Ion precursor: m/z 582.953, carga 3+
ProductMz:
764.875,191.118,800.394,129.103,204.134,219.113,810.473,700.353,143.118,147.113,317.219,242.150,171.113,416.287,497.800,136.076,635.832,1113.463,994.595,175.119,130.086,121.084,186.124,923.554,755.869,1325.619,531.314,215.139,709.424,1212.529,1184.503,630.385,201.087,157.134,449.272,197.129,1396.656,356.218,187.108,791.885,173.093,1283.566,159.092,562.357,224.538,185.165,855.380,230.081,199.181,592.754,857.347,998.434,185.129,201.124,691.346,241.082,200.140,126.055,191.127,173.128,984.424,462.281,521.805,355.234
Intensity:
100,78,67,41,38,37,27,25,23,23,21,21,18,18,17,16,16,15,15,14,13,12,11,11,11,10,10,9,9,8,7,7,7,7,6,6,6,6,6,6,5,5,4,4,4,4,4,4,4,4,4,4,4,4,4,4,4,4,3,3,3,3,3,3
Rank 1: FAEEC[Nethylmaleimide]RQQVDVLGK - very high
Calculated mass: 1745.8407 Da; Explained intensity: 65%; Bond coverage: 11 of 13; Measured neutral mass: 1745.837 Da
Peak identities: 147.113 [y1] | 204.134 [y2] | 317.219 [y3] | 416.287 [y4] | 531.314 [y5] | 630.385 [y6] | 521.805 [y9²⁺] | 635.832 [y10²⁺] | 700.353 [y11²⁺] | 764.875 [y12²⁺] | 800.394 [y13²⁺] | 219.113 [b2] | 129.103 [y1-H2O] | 130.086 [y1-NH3] | 186.124 [y2-H2O] | 187.108 [y2-NH3] | 691.346 [y11-H2O²⁺] | 755.869 [y12-H2O²⁺] | 191.118 [a2] | 143.118 [internal LG-CO] | 171.113 [internal LG] | 173.093 [internal AE-CO] | 201.087 [internal AE]

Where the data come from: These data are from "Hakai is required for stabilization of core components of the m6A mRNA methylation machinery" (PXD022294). Organism(s): Drosophila melanogaster. Conditions of this sample: strain: S2R+; material: cells; genotype: control knockdown (lacZ dsRNA). Proteins were subjected to digestion with trypsin. The peptide ions were fragmented by HCD; the mass spectrometer was Q Exactive Plus.